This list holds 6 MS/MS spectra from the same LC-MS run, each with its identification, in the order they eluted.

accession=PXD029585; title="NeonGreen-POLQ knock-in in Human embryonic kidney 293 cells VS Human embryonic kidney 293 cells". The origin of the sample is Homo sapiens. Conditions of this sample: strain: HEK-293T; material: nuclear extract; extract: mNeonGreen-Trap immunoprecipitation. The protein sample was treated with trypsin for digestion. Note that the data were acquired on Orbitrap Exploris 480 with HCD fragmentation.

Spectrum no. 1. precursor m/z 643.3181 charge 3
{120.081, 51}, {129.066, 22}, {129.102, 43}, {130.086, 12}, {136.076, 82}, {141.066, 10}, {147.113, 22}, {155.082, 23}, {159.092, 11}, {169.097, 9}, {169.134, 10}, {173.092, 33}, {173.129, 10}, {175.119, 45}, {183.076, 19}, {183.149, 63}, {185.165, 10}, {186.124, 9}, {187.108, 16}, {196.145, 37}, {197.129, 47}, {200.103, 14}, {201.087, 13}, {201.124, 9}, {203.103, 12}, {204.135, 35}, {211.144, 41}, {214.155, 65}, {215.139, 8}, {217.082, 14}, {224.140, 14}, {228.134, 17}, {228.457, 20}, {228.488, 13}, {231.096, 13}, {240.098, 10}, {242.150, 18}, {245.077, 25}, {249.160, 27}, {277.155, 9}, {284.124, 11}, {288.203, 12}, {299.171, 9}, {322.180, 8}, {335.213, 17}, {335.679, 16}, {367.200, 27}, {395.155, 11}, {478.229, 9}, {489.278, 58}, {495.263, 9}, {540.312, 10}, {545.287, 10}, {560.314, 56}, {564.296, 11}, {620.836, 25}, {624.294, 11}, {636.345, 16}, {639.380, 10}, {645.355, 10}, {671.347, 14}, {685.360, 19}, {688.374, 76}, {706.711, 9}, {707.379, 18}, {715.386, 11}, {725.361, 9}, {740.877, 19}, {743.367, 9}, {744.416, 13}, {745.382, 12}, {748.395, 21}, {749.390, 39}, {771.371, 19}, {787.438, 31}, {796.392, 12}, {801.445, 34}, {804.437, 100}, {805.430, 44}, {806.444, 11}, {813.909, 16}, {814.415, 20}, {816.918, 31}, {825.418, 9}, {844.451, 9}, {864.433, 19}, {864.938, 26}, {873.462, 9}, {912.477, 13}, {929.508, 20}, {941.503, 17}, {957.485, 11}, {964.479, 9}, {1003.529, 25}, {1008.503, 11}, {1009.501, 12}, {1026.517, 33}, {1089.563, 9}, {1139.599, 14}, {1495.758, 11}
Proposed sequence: EATEQEIRSLFEQYGK
Assignment confidence: secure
Identified fragments: 120.081 imm F | 129.102 y1-H2O | 130.086 y1-NH3 | 136.076 imm Y | 147.113 y1 | 173.092 a2 | 183.076 b2-H2O | 186.124 y2-H2O | 187.108 y2-NH3 | 201.087 b2 | 204.135 y2 | 284.124 b3-H2O | 367.200 y3 | 478.229 y4-NH3 | 495.263 y4 | 564.296 y9^2 | 620.836 y10^2 | 624.294 y5 | 685.360 y11^2 | 740.877 y12-NH3^2 | 749.390 y12^2 | 771.371 y6 | 813.909 y13^2 | 814.415 y13^2 isotope | 864.433 y14^2 | 864.938 y14^2 isotope | 964.479 precursor^2

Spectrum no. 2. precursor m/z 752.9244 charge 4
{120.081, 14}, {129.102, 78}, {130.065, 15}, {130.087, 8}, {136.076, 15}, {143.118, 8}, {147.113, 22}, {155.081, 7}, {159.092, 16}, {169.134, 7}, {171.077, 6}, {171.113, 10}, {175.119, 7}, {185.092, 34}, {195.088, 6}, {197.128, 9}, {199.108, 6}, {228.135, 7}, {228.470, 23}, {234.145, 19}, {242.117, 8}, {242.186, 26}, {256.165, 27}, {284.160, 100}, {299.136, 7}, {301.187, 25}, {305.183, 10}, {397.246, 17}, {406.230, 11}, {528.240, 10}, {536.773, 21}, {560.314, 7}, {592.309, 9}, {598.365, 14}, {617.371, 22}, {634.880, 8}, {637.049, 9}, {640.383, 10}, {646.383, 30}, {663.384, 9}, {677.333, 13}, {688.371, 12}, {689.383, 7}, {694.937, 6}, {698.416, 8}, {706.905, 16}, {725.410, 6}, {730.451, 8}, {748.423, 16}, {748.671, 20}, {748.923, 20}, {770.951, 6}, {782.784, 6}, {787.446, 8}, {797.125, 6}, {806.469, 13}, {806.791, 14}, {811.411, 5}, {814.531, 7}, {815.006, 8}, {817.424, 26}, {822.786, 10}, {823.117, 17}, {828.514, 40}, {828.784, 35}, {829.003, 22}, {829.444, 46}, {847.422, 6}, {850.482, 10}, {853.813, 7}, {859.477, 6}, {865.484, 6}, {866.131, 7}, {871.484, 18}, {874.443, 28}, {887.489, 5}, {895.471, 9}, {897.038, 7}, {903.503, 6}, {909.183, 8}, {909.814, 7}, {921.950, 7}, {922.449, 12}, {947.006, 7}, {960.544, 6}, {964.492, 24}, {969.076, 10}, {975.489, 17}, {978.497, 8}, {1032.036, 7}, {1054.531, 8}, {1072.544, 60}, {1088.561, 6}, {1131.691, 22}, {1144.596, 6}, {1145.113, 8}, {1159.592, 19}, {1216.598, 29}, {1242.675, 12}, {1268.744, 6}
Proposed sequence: (+42.01)-AAVLKPVLLGLRDAPVHGSPTGPGAWTASK
Assignment confidence: secure
Identified fragments: 129.102 y1-H2O | 130.087 y1-NH3 | 143.118 int(AV-CO) | 147.113 y1 | 155.081 int(GP) | 159.092 imm W | 169.134 int(PV-CO) | 171.113 int(AV) | 185.092 b2 | 195.088 int(HG) | 197.128 int(PV) | 199.108 int(PT) | 234.145 y2 | 242.186 int(LK) | 256.165 a3 | 284.160 b3 | 305.183 y3 | 397.246 b4 | 406.230 y4 | 536.773 y11^2 | 592.309 y5 | 598.365 b17^3 | 617.371 b18^3 | 646.383 b19^3 | 677.333 y14^2 | 694.937 b13^2 | 706.905 y28^4 | 730.451 b14^2 | 748.423 precursor-H2O^4 | 748.671 precursor-NH3^4 | 748.923 precursor-NH3^4 isotope | 782.784 b24^3 | 806.469 b25^3 | 817.424 y8 | 828.514 b16^2 | 828.784 y25^3 | 871.484 y26^3 | 874.443 y9 | 897.038 b17^2 | 909.183 y27^3 | 969.076 b19^2 | 975.489 y10 | 1054.531 y11-H2O | 1072.544 y11 | 1216.598 y13 | 1242.675 y25^2

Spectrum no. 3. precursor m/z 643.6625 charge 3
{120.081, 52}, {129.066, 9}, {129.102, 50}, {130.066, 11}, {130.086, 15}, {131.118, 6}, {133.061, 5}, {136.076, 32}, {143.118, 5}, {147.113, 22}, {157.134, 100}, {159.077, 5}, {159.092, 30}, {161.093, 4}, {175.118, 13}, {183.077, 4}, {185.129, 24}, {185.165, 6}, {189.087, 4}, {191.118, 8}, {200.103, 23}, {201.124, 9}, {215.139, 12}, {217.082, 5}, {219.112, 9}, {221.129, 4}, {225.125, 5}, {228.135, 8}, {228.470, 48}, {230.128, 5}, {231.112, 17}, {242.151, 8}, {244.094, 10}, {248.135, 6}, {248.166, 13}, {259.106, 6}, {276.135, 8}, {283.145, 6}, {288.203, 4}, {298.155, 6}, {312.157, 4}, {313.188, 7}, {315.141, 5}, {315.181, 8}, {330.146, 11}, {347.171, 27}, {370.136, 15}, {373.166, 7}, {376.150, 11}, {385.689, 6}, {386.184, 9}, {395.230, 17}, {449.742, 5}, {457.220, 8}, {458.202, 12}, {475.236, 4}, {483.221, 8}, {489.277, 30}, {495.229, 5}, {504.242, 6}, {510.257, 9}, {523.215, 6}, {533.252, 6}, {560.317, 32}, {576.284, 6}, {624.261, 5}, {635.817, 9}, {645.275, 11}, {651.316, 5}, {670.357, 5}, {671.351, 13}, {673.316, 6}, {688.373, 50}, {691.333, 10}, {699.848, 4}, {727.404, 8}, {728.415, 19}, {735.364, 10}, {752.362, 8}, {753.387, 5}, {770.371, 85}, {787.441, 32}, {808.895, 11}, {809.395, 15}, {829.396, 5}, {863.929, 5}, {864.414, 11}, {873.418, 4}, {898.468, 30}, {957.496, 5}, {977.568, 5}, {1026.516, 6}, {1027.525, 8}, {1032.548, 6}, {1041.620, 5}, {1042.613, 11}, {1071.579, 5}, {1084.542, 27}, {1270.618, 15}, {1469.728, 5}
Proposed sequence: ALQFAQWWKPYDFTK
Assignment confidence: secure
Identified fragments: 120.081 imm F | 129.102 y1-H2O | 130.086 y1-NH3 | 136.076 imm Y | 147.113 y1 | 157.134 a2 | 159.092 imm W | 185.129 b2 | 191.118 int(FA-CO) | 200.103 int(AQ) | 219.112 int(FA) | 242.151 int(LQ) | 276.135 int(QF) | 313.188 b3 | 315.181 int(WK) | 347.171 int(QFA) | 373.166 int(WW) | 376.150 int(PYD) | 385.689 y6^2 | 386.184 int(AQW) | 395.230 y3 | 449.742 y7^2 | 504.242 int(KPYD) | 510.257 y4 | 523.215 int(PYDF) | 533.252 int(FAQW) | 635.817 y9^2 | 673.316 y5 | 691.333 y10-NH3^2 | 699.848 y10^2 | 735.364 y11^2 | 752.362 y6-H2O | 770.371 y6 | 808.895 y12^2 | 809.395 y12^2 isotope | 863.929 y13-H2O^2 | 864.414 y13-NH3^2 | 898.468 y7 | 1084.542 y8 | 1270.618 y9 | 1469.728 y11

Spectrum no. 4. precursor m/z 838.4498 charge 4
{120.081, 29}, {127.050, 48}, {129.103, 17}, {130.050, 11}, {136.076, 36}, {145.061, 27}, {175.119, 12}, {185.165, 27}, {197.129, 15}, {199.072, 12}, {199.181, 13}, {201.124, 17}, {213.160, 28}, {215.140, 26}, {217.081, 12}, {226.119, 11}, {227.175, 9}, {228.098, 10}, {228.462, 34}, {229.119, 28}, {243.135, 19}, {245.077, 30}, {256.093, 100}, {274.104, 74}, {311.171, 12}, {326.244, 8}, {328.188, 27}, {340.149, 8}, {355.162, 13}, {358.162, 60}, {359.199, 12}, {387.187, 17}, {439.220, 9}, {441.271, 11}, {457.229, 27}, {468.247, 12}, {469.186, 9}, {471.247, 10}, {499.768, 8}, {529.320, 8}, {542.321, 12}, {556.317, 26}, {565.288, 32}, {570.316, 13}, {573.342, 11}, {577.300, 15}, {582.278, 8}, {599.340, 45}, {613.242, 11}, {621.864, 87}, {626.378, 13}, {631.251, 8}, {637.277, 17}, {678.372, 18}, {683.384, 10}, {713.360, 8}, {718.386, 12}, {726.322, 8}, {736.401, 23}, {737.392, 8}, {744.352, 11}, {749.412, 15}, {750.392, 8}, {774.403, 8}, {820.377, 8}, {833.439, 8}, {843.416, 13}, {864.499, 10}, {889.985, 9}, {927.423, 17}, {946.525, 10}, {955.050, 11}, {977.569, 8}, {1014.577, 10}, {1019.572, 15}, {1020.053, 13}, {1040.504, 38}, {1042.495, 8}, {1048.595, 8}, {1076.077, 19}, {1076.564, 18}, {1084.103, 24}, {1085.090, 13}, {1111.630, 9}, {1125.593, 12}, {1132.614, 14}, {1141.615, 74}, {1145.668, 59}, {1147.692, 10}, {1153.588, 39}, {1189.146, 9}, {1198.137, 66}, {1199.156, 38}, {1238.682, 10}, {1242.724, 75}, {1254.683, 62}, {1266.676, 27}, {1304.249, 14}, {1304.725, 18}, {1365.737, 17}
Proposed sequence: GSEIEDLVLLDEESRPVNLPPALKHPQELL
Assignment confidence: secure
Identified fragments: 127.050 b2-H2O | 145.061 b2 | 185.165 int(LV-CO) | 197.129 int(PV) | 199.072 int(SE-H2O) | 201.124 int(DL-CO) | 213.160 int(LV) | 215.140 int(EI-CO) | 217.081 int(SE) | 226.119 int(PQ) | 227.175 y2-H2O | 229.119 int(DL) | 243.135 int(EI) | 245.077 int(ED) | 256.093 b3-H2O | 274.104 b3 | 311.171 int(PVN) | 326.244 int(LVL) | 328.188 int(DLV) | 340.149 int(IED-H2O) | 355.162 int(PQE) | 358.162 int(IED) | 387.187 b4 | 441.271 int(DLVL) | 457.229 int(EDLV) | 468.247 int(PQEL) | 471.247 int(IEDL) | 573.342 y10^2 | 599.340 y5 | 613.242 b6-H2O | 621.864 y11^2 | 631.251 b6 | 718.386 y6-H2O | 726.322 b7-H2O | 736.401 y6 | 744.352 b7 | 843.416 b8 | 864.499 y7 | 946.525 y17-NH3^2 | 955.050 y17^2 | 977.569 y8 | 1019.572 y18^2 | 1048.595 y9 | 1084.103 y19^2 | 1132.614 y20-H2O^2 | 1141.615 y20^2 | 1145.668 y10 | 1189.146 y21-H2O^2 | 1198.137 y21^2 | 1242.724 y11 | 1254.683 y22^2 | 1304.249 y23^2

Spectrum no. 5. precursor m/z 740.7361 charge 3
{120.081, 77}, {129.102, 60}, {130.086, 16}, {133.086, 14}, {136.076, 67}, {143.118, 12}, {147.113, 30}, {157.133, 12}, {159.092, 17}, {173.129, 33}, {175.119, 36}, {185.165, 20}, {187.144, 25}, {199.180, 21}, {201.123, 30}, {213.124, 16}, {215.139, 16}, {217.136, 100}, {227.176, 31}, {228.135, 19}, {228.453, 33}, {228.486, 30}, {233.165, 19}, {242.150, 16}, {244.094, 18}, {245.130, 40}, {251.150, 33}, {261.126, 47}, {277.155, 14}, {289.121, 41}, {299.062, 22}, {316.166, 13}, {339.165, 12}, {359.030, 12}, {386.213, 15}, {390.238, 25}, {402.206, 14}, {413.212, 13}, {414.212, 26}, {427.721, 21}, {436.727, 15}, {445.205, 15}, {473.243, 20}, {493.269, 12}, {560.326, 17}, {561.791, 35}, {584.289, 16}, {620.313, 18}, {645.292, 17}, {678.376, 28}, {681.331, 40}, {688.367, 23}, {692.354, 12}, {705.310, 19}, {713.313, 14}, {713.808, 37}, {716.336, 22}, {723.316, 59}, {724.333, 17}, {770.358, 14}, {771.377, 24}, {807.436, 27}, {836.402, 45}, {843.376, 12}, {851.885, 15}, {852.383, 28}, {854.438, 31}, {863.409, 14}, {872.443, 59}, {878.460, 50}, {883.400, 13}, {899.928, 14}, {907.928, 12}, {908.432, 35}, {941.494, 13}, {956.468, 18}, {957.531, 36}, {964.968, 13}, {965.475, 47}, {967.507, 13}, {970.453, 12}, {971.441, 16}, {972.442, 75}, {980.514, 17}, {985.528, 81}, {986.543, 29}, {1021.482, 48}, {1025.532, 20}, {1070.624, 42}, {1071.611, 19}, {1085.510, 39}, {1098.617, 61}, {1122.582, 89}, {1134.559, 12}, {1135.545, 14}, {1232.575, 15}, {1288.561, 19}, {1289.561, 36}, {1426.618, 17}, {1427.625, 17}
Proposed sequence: SLSRTPETLLPFAEAEAFLK
Assignment confidence: probable
Identified fragments: 120.081 imm F | 129.102 y1-H2O | 130.086 y1-NH3 | 147.113 y1 | 173.129 a2 | 201.123 b2 | 316.166 int(PFA) | 390.238 y3-NH3 | 427.721 b8-H2O^2 | 436.727 b8^2 | 445.205 int(PFAE) | 493.269 b9^2 | 561.791 y10^2 | 678.376 y6 | 807.436 y7 | 854.438 b8-H2O | 872.443 b8 | 878.460 y8 | 957.531 a9 | 967.507 b9-H2O | 985.528 b9 | 1025.532 y9 | 1070.624 a10 | 1098.617 b10 | 1122.582 y10

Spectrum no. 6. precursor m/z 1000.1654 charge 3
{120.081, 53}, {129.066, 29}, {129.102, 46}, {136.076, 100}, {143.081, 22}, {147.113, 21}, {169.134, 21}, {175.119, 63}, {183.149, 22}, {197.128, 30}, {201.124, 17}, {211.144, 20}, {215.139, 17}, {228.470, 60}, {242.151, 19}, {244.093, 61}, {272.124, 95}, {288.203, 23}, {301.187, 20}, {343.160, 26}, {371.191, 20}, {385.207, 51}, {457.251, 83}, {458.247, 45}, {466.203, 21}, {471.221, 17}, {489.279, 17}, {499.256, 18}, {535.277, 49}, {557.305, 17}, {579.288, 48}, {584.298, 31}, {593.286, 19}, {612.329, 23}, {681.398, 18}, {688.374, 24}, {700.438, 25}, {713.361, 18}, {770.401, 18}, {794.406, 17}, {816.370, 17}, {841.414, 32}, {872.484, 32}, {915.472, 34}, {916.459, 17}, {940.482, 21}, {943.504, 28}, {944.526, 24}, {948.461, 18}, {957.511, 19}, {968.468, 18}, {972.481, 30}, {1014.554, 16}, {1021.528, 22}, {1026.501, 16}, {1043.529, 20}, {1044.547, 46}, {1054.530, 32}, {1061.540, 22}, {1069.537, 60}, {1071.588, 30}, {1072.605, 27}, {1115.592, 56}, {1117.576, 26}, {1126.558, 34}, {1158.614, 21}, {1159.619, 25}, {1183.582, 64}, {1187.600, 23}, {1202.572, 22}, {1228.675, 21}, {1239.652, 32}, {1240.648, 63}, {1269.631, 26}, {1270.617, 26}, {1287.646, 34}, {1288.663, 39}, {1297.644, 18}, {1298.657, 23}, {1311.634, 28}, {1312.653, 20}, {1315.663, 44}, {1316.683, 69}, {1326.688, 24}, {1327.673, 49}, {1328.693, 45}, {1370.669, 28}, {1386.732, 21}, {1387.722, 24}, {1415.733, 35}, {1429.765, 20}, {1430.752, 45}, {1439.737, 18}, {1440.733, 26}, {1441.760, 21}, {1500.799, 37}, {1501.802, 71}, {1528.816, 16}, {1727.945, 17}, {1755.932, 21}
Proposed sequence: ELEQVCNPIISGLYQGAGGPGPGGFGAQGPK
Assignment confidence: probable
Identified fragments: 120.081 imm F | 129.102 y1-H2O | 136.076 imm Y | 147.113 y1 | 215.139 a2 | 301.187 y3 | 458.247 y10^2 | 535.277 y12^2 | 557.305 y6 | 816.370 b7 | 915.472 y10 | 972.481 y11 | 1026.501 b9 | 1043.529 y23^2 | 1069.537 y12 | 1126.558 y13 | 1183.582 y14 | 1311.634 y16
Probable co-eluting peptide: AAELIANSLATAGDGLIELR, charge 2, m/z 999.55; its peaks: 143.081 b2 | 175.119 y1 | 272.124 b3 | 288.203 y2 | 385.207 b4 | 700.438 y6 | 770.401 b8 | 872.484 y8 | 1298.657 b14 | 1429.765 y14 | 1500.799 y15